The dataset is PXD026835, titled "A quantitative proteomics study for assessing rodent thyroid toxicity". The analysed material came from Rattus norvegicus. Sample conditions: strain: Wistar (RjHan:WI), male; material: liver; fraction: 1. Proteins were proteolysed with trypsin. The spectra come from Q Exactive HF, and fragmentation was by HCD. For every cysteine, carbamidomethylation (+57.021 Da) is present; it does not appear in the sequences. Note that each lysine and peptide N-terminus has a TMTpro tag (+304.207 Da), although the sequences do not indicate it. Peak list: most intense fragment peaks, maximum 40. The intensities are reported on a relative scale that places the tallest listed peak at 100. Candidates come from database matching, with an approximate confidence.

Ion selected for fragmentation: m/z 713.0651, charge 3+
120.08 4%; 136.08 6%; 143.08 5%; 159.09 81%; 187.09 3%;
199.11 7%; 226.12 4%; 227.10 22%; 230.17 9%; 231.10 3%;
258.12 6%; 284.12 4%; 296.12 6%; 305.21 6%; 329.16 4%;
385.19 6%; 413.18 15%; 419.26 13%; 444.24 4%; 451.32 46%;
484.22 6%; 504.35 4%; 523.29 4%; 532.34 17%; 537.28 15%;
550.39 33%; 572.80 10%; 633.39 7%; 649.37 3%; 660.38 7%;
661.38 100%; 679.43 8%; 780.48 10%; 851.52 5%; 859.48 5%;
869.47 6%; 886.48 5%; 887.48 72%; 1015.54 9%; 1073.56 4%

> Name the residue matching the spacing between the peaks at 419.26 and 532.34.
Difference 113.08, in line with leucine or isoleucine (L/I) (residue mass 113.08).

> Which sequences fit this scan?
NLEPEWAAAATEVK 99%

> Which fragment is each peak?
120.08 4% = ?; 136.08 6% = ?; 143.08 5% = int AA; 159.09 81% = W immonium; 187.09 3% = ?;
199.11 7% = int EP-CO; 226.12 4% = ?; 227.10 22% = int EP; 230.17 9% = ?; 231.10 3% = int TE;
258.12 6% = int WA; 284.12 4% = ?; 296.12 6% = ?; 305.21 6% = cleaved tag; 329.16 4% = int WAA;
385.19 6% = ?; 413.18 15% = int PEW; 419.26 13% = b1; 444.24 4% = ?; 451.32 46% = y1;
484.22 6% = int PEWA; 504.35 4% = a2; 523.29 4% = ?; 532.34 17% = b2; 537.28 15% = ?;
550.39 33% = y2; 572.80 10% = ?; 633.39 7% = a3; 649.37 3% = ?; 660.38 7% = ?;
661.38 100% = b3; 679.43 8% = y3; 780.48 10% = y4; 851.52 5% = y5; 859.48 5% = a5;
869.47 6% = b5-H2O; 886.48 5% = ?; 887.48 72% = b5; 1015.54 9% = ?; 1073.56 4% = b6

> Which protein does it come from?
Protein disulfide-isomerase A6 (Pdia6, Q63081), residues 195 to 208.